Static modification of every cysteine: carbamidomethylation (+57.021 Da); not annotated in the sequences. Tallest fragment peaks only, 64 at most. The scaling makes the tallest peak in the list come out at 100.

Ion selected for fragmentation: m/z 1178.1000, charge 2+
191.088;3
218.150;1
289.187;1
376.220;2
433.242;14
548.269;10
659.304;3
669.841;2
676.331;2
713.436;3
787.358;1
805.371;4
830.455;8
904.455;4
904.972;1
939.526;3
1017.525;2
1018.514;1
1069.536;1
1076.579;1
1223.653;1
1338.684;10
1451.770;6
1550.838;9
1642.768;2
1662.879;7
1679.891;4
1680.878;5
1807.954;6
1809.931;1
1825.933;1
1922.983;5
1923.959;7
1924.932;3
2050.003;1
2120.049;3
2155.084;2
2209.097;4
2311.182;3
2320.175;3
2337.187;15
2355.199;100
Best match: TVTVGVRPEHFDIVEQN(+0.98)GSAAK
ID confidence: very strong
Elemental formula: C102H163N29O35
Precursor mass error: -0.5 ppm
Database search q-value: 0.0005
Protein match: Trehalose import ATP-binding protein SugC (sugC, A0ABY3Z1V3)
Taxon: Streptomyces rimosus
Order not shown by the fragments: T1-V2, T3-R7, P8-E9
Annotated peaks: 218.150 = y2 | 289.187 = y3 | 376.220 = y4 | 433.242 = y5 | 548.269 = y6 | 659.304 = y7-NH3 | 669.841 = b12^2 | 676.331 = y7 | 713.436 = b7 | 787.358 = y8-H2O | 805.371 = y8 | 904.455 = y9 | 939.526 = b9 | 1017.525 = y10 | 1018.514 = y19-H2O^2 | 1069.536 = b20^2 | 1076.579 = b10 | 1223.653 = b11 | 1338.684 = b12 | 1451.770 = b13 | 1550.838 = b14 | 1642.768 = y15 | 1662.879 = b15-NH3 | 1679.891 = b15 | 1807.954 = b16 | 1922.983 = b17 | 2050.003 = b19-NH3 | 2120.049 = b20-H2O | 2155.084 = y20 | 2209.097 = b21 | 2355.199 = prec

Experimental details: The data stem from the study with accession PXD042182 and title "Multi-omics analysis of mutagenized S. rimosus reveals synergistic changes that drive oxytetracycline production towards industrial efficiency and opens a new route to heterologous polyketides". Biological source: Streptomyces rimosus subsp. rimosus. Sample details: material: cells. The digestion used trypsin. Spectrometer: Q Exactive HF. Multiply charged fragments may be listed at their singly charged m/z, since the data were charge-deconvoluted.